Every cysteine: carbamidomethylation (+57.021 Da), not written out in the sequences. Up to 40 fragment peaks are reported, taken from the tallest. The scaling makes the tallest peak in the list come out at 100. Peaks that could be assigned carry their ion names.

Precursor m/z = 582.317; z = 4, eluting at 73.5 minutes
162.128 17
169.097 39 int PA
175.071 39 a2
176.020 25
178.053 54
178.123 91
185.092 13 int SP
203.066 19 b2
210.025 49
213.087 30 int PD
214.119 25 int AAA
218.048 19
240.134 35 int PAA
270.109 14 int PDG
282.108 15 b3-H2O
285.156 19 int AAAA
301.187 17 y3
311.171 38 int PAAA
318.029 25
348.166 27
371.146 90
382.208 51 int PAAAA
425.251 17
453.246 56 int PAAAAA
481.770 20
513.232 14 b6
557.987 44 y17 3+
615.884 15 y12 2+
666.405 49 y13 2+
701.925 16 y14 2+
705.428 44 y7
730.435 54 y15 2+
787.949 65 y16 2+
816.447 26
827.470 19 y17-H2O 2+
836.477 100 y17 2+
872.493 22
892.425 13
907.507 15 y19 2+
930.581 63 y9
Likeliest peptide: DSPAAAAAPDGATATKPKPPPIGPK [fairly high, 90%]
PTMs: none
Theoretical neutral mass: 2325.2329 Da
Cleavages seen: 11 of 24
Residues whose order the peaks leave open: D1-S2, P3-A6, A14-K16, P17-K18, P19-I22, G23-K25

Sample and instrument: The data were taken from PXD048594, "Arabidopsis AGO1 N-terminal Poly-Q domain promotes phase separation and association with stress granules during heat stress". The sample comes from Arabidopsis thaliana. The sample: material: seedlings, GFP immunoprecipitate. Peptides were generated by digestion with trypsin. For these measurements the instrument was Q Exactive Plus.